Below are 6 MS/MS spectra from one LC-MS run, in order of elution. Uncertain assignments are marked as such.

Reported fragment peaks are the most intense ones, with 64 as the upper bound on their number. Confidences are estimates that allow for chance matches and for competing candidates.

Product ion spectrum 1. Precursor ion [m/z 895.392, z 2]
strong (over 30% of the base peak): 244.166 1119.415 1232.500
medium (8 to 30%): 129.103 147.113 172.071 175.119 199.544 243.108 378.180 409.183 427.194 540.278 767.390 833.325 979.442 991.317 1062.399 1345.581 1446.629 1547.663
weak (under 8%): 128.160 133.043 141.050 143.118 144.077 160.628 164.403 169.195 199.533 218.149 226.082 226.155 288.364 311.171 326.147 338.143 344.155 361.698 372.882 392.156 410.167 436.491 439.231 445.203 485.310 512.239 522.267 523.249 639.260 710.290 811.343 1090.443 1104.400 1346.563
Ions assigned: 147.113 -> y1; 218.149 -> y2; 378.180 -> y3; 639.260 -> y5; 710.290 -> y6; 811.343 -> y7; 1062.399 -> y10; 1119.415 -> y11; 1232.500 -> y12; 1345.581 -> y13; 1446.629 -> y14; 1547.663 -> y15; 172.071 -> b2; 243.108 -> b3; 344.155 -> b4; 445.203 -> b5; 979.442 -> b11; 129.103 -> y1-H2O; 226.082 -> b3-NH3; 326.147 -> b4-H2O; 427.194 -> b5-H2O; 540.278 -> b6-H2O; 144.077 -> a2; 133.043 -> immonium C(cam)
Candidate sequences: {"NGATTIIGGGDTATC[Carbamidomethyl]C[Carbamidomethyl]AK with a sodium ion in place of a proton (+21.982 Da); the site is not settled": "90%"}

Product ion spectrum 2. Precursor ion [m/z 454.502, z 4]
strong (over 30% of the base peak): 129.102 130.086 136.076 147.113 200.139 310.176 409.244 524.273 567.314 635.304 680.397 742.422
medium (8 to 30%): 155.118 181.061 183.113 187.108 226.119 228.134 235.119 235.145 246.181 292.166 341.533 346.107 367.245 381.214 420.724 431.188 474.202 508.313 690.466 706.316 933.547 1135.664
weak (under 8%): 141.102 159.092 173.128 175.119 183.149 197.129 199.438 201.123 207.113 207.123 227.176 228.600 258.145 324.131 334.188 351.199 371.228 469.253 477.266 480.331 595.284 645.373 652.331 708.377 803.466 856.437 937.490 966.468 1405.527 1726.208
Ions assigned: 147.113 -> y1; 310.176 -> y2; 409.244 -> y3; 524.273 -> y4; 652.331 -> y5; 346.107 -> b3; 474.202 -> b4; 420.724 -> b7++; 477.266 -> b8++; 129.102 -> y1-H2O; 130.086 -> y1-NH3; 292.166 -> y2-H2O; 635.304 -> y5-NH3; 228.600 -> b4-H2O++; 367.245 -> PLR internal; 480.331 -> PLRI internal; 690.466 -> PLRIPL internal; 136.076 -> immonium Y
Candidate sequences: {"M[Oxidation]TD[Dehydrated]KPLRIPLQDVYK": "50%", "M[Oxidation]T[Dehydrated]DKPLRIPLQDVYK": "40%"}
Too few site-determining ions to place the modification firmly.

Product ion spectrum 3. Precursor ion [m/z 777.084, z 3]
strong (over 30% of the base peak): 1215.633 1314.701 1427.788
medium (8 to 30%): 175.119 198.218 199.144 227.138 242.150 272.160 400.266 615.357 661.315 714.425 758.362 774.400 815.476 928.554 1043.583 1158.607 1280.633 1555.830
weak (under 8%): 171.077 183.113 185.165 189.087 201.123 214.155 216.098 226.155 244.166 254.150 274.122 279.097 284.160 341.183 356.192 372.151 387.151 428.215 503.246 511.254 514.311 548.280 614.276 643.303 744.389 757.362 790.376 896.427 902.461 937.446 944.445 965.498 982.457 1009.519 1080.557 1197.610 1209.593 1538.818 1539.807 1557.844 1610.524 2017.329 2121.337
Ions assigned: 175.119 -> y1; 400.266 -> y3; 514.311 -> y4; 615.357 -> y5; 714.425 -> y6; 815.476 -> y7; 928.554 -> y8; 1043.583 -> y9; 1158.607 -> y10; 1215.633 -> y11; 1314.701 -> y12; 1427.788 -> y13; 1555.830 -> y14; 272.160 -> b2; 661.315 -> b6; 774.400 -> b7; 902.461 -> b8; 1197.610 -> y11-H2O; 1538.818 -> y14-NH3; 254.150 -> b2-H2O; 341.183 -> b3-H2O; 428.215 -> b4-H2O; 643.303 -> b6-H2O; 244.166 -> a2; 171.077 -> TS-H2O internal; 183.113 -> TV-H2O internal; 189.087 -> TS internal; 201.123 -> TV internal; 214.155 -> IQ-CO internal; 216.098 -> TN internal; 226.155 -> PK internal; 242.150 -> IQ internal; 356.192 -> NIQ internal; 387.151 -> VGDD internal
Candidate sequences: {"[Carbamidomethyl]-LTSSTNIQIVGDDLTVTNPKR": "75%"}

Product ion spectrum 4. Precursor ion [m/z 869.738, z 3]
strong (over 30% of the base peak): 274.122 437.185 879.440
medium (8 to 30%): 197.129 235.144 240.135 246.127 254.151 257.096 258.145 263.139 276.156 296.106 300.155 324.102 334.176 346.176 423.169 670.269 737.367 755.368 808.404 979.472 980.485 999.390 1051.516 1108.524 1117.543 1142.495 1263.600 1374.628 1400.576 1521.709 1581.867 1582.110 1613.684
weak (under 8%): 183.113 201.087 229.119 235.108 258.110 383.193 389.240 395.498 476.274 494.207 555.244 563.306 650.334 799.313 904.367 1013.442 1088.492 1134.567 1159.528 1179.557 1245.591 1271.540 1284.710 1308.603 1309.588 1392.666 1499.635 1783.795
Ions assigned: 476.274 -> y4; 808.404 -> y8; 879.440 -> y9; 1051.516 -> y11; 274.122 -> b2; 437.185 -> b3; 246.127 -> a2; 300.155 -> ALD internal; 334.176 -> YVA internal; 423.169 -> C[Carbamidomethyl]YV internal; 494.207 -> C[Carbamidomethyl]YVA internal
Candidate sequences: {"LC[Carbamidomethyl]YVALDFEQEMGTAASSSALEKS": "90%"}

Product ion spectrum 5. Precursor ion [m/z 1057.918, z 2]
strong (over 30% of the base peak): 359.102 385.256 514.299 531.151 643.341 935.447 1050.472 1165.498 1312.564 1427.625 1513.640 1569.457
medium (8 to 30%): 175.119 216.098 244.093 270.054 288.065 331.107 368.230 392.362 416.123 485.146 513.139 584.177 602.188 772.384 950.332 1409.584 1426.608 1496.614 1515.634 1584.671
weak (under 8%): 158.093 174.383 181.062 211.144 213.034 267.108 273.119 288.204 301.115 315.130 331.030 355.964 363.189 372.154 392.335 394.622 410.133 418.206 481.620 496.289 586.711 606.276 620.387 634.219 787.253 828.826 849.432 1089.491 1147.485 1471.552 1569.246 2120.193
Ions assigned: 175.119 -> y1; 288.204 -> y2; 385.256 -> y3; 514.299 -> y4; 643.341 -> y5; 772.384 -> y6; 935.447 -> y7; 1050.472 -> y8; 1165.498 -> y9; 1312.564 -> y10; 1426.608 -> y11; 1513.640 -> y12; 1584.671 -> y13; 288.065 -> b3; 359.102 -> b4; 416.123 -> b5; 531.151 -> b6; 602.188 -> b7; 950.332 -> b10; 158.093 -> y1-NH3; 368.230 -> y3-NH3; 496.289 -> y4-H2O; 1147.485 -> y9-H2O; 1409.584 -> y11-NH3; 1496.614 -> y12-NH3; 213.034 -> b2-H2O; 270.054 -> b3-H2O; 513.139 -> b6-H2O; 584.177 -> b7-H2O; 331.107 -> a4; 211.144 -> PL internal; 216.098 -> SGA internal; 244.093 -> AGD internal; 273.119 -> ASN internal; 301.115 -> GAGD internal; 315.130 -> AGDA internal
Candidate sequences: {"C[Pyro-carbamidomethyl]SGAGDASNFDDYEEEPLR": "75%"}

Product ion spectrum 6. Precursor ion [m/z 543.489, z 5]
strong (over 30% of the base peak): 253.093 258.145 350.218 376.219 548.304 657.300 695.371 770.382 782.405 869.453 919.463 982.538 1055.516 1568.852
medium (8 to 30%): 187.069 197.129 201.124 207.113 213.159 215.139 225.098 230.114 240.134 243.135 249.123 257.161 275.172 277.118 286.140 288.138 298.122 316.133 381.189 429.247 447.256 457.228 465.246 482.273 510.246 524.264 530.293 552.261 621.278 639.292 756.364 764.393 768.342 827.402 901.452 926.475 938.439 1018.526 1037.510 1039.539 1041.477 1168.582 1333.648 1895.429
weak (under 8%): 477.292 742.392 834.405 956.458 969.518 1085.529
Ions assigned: 275.172 -> y2; 376.219 -> y3; 447.256 -> y4; 548.304 -> y5; 695.371 -> y6; 782.405 -> y7; 919.463 -> y8; 1018.526 -> y9; 1333.648 -> y12; 213.159 -> b2; 350.218 -> b3; 465.246 -> b4; 869.453 -> b7; 982.538 -> b8; 257.161 -> y2-H2O; 258.145 -> y2-NH3; 429.247 -> y4-H2O; 530.293 -> y5-H2O; 764.393 -> y7-H2O; 901.452 -> y8-H2O; 201.124 -> TV internal; 215.139 -> EI-CO internal; 225.098 -> HS internal; 230.114 -> TQ internal; 243.135 -> EI internal; 249.123 -> FT internal; 253.093 -> HD internal; 277.118 -> FE internal; 286.140 -> VEG internal; 298.122 -> MT[Dehydrated]T-H2O internal; 316.133 -> MT[Dehydrated]T internal; 381.189 -> HDK internal
Candidate sequences: {"VIHDKFEIVEGLMT[Dehydrated]TVHSFTATQK": "35%", "VIHDKFEIVEGLMTT[Dehydrated]VHSFTATQK": "35%", "VIHDKFEIVE[Dehydrated]GLMTTVHSFTATQK": "20%"}
Too few site-determining ions to place the modification firmly.

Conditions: Organism(s): Schistosoma mansoni. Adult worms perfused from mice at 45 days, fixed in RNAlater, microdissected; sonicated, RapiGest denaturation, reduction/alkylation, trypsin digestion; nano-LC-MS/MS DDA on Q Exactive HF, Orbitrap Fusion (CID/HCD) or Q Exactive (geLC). Sample details: material: esophageal fragment; time: adult, 45 days after mouse infection. The digesting enzyme was trypsin.